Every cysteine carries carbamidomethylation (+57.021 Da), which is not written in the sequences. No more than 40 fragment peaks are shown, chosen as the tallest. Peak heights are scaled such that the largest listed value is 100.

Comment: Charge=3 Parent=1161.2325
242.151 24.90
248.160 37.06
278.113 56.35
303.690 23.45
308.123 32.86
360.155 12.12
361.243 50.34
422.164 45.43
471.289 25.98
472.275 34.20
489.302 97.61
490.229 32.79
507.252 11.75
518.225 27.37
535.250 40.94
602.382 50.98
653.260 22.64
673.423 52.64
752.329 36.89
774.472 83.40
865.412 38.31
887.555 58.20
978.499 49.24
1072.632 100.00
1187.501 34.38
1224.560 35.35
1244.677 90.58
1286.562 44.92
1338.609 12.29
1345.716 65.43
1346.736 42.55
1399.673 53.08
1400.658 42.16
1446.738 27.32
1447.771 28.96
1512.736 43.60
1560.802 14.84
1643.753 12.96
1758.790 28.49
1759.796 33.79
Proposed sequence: SGYNLGGEQSGHVIIMDYNTTGDGQLTAIQLTK
Estimated probability: 99%
Runners-up: n/a
Modifications: none
Mass error: -2.1 ppm
Bond coverage: 20 of 32
Taxon: Streptococcus mutans
Measured neutral mass: 3480.676 Da
Residues whose order the peaks leave open: S1-Y3, G6-H12, N19-T20, G22-D23, G24-Q25, T32-K33
Peak assignments: 242.15 internal QL; 248.16 y2+; 278.11 internal YN; 308.12 b3+; 360.16 internal IMD; 361.24 y3+; 422.16 b4+; 471.29 y4-H2O+; 472.28 y4-NH3+; 489.30 y4+; 507.25 a5+; 518.23 b5-NH3+; 535.25 b5+; 602.38 y5+; 673.42 y6+; 774.47 y7+; 887.56 y8+; 1072.63 y10+; 1187.50 b12+; 1244.68 y12+; 1286.56 b13+; 1345.72 y13+; 1399.67 b14+; 1512.74 b15+; 1560.80 y15+; 1643.75 b16+; 1758.79 b17+; 1759.80 b17+ isotope

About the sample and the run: The sample was sourced from Streptococcus mutans serotype C. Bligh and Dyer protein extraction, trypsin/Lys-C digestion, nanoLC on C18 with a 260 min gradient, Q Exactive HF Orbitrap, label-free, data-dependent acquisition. Sample details: material: cytoplasmic membrane; medium: Terleckyj defined medium; genotype: wild type. Peptides were generated by digestion with trypsin. MS used: Q Exactive HF.